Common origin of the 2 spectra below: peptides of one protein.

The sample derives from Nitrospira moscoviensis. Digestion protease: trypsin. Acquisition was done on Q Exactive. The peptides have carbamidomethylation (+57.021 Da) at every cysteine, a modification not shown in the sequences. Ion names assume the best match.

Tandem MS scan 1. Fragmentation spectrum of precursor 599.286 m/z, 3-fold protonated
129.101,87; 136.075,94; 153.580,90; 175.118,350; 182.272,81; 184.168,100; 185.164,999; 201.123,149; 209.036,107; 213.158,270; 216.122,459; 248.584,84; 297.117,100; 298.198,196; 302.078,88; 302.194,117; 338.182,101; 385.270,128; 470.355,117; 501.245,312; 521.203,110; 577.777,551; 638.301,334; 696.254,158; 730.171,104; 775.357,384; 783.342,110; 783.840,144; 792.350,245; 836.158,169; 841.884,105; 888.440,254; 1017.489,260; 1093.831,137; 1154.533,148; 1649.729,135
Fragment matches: {"175.118": "y1", "338.182": "y2", "501.245": "y3", "638.301": "y4", "775.357": "y5", "888.440": "y6", "1017.489": "y7", "1154.533": "y8", "577.777": "y8(2+)", "792.350": "y12(2+)", "841.884": "y13(2+)", "213.158": "b2", "783.342": "y12-H2O(2+)", "783.840": "y12-NH3(2+)", "185.164": "a2", "136.075": "Imm-Y"}
Likeliest peptide: IVEANDHEIHHYYR, probability 99%

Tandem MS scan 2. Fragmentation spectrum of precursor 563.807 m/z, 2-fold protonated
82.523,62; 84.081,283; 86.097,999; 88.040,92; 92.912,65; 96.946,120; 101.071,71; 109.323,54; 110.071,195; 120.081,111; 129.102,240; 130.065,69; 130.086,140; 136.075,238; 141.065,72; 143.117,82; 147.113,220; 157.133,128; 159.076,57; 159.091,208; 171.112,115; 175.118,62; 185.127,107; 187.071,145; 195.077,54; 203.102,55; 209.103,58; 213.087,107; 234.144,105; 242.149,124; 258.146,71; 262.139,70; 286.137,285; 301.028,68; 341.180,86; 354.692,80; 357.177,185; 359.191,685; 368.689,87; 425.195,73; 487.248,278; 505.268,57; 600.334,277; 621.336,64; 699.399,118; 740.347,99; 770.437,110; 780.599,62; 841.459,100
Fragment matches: {"147.113": "y1", "262.139": "y2", "359.191": "y3", "487.248": "y5", "600.334": "y6", "699.399": "y7", "770.437": "y8", "187.071": "b2", "286.137": "b3", "357.177": "b4", "129.102": "y1-H2O", "130.086": "y1-NH3", "341.180": "y3-H2O", "159.076": "a2", "258.146": "a3", "143.117": "int(VA-CO)", "171.112": "int(VA)", "213.087": "int(PD)", "242.149": "int(VAA)", "84.081": "Imm-K-NH3", "86.097": "Imm-L/I", "88.040": "Imm-D"}
Likeliest peptide: ADVAAVLGAPDK, probability 99%

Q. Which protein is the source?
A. Outer membrane protein assembly factor BamE domain-containing protein (NITMOv2_0246, A0A0K2G6X8).

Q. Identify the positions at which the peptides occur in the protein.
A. ADVAAVLGAPDK (47-58), IVEANDHEIHHYYR (59-72).

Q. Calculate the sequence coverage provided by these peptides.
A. 26/125 residues (21%).